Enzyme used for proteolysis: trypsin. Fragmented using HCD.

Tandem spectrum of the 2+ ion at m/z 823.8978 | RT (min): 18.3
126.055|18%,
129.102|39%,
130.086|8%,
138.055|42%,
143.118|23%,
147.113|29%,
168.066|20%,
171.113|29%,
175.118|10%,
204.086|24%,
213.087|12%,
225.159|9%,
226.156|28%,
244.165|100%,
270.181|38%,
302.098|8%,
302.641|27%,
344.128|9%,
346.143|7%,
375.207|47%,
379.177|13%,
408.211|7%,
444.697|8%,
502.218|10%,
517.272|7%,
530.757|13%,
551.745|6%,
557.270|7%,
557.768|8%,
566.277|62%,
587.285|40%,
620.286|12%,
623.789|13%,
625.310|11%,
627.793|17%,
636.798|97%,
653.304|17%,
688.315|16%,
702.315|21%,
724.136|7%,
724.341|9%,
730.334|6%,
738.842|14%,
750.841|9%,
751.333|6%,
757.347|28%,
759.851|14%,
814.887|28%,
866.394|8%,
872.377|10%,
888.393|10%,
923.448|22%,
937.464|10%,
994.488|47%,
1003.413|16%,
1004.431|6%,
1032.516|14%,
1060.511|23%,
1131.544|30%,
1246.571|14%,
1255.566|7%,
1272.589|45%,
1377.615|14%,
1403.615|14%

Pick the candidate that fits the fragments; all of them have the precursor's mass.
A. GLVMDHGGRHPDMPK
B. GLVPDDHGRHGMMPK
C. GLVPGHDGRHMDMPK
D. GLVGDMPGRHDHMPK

(A)
The counts of b and y ions that match are 24 for A, 12 for B, 12 for C and 12 for D.

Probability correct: 99%
Marked peaks:
y2	244.165
b12 2+	636.798
y10 2+	566.277
y3	375.207
y9	994.488
b12	1272.589
y5	587.285
y1-H2O	129.102
b3	270.181
y10	1131.544
y1	147.113
b2	171.113
y2-H2O	226.156
parent-H2O 2+	814.887
a2	143.118
b10	1060.511
b9	923.448
b13 2+	702.315
b6	653.304
b12-H2O 2+	627.793
b13	1403.615
y11	1246.571
y12	1377.615
a10	1032.516
y13 2+	738.842
b10 2+	530.757
y11 2+	623.789
internal-PD	213.087
a6	625.310
y8	937.464
internal-PDM	344.128
y6	724.341
b14 2+	750.841
y1-NH3	130.086
y10-NH3 2+	557.768
internal-HGGR	408.211
internal-VMD	346.143
y10-H2O 2+	557.270
b12-NH3	1255.566
y13-NH3 2+	730.334